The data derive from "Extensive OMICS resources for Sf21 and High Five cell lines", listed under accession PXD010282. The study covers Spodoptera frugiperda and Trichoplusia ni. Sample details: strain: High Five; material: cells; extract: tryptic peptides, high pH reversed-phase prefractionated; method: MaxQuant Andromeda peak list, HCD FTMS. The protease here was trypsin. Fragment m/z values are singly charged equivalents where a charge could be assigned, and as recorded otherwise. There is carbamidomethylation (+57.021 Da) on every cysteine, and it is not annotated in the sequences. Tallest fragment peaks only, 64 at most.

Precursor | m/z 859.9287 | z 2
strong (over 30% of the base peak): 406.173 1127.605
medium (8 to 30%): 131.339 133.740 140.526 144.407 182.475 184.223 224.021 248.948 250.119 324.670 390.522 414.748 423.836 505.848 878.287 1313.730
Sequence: NYQWPDGLGGLTNVGK
Probability correct: 60%
Ion assignments: 250.119 a2, 406.173 b3, 1127.605 y12